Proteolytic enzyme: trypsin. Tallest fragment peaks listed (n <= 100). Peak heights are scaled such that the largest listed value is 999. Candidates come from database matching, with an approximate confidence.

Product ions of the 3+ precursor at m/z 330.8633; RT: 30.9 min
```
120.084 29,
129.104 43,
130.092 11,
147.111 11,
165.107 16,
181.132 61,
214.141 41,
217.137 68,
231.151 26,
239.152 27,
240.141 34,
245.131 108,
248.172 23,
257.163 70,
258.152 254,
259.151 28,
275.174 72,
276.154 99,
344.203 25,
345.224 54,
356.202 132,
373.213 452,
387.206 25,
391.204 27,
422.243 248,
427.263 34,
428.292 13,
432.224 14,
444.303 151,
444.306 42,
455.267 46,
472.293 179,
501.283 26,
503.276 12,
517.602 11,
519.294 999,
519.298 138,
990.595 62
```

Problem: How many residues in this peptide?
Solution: Residue count: 8.

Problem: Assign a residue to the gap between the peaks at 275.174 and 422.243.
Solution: The residue matching the gap of 147.069 is phenylalanine (F), residue mass 147.068.

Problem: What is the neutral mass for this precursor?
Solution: A neutral mass of 989.568 Da follows from (m/z − 1.00728) × 3.

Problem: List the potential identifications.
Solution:
1. KFPVPFQK | secure, 98%

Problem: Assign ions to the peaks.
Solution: 147.111 (y1+), 275.174 (y2+), 422.243 (y3+), 519.294 (y4+), 472.293 (b4+), 129.104 (y1-H2O+), 257.163 (y2-H2O+), 501.283 (y4-H2O+), 356.202 (b3-NH3+), 455.267 (b4-NH3+), 248.172 (a2+), 345.224 (a3+), 217.137 (int(FP-CO)), 245.131 (int(FP))